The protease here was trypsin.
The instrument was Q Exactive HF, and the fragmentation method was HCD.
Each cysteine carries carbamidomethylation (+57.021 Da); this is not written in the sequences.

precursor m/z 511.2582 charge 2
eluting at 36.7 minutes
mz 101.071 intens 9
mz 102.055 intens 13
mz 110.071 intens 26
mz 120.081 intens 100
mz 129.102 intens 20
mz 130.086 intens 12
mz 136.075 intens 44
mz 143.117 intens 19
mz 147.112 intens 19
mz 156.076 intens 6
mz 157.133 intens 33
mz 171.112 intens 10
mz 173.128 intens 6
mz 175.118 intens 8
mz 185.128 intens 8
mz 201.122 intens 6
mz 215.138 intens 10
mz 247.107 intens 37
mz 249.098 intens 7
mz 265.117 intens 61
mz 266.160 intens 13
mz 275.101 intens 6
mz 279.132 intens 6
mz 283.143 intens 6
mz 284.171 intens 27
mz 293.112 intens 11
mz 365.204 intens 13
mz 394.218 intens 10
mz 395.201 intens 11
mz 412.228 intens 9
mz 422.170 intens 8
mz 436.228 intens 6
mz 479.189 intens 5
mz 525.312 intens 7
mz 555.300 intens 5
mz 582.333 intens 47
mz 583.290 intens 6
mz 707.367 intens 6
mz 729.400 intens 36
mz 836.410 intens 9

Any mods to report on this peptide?
No.

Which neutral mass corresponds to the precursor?
1020.502 Da, calculated as (m/z − 1.00728) × 2.

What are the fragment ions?
147.11 is y1 +K; 284.17 is y2 +H; 412.23 is y3 +Q; 525.31 is y4 +I; 582.33 is y5 +G; 729.40 is y6 +F; 365.20 is y6++; 293.11 is b2 +EY; 129.10 is y1-H2O; 130.09 is y1-NH3; 266.16 is y2-H2O; 394.22 is y3-H2O; 395.20 is y3-NH3; 275.10 is b2-H2O; 422.17 is b3-H2O; 479.19 is b4-H2O; 102.06 is a1; 265.12 is a2; 143.12 is internal GI-CO; 171.11 is internal GI; 436.23 is internal GIQH; 101.07 is Imm-Q; 110.07 is Imm-H; 120.08 is Imm-F; 136.08 is Imm-Y

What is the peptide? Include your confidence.
1. EYFGIQHK [99%]

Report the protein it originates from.
Uncharacterized protein LOC116305510 (LOC116305510, A0A6P8IZY8, Actinia tenebrosa), residues 194 to 201 (shared; other genes: 2).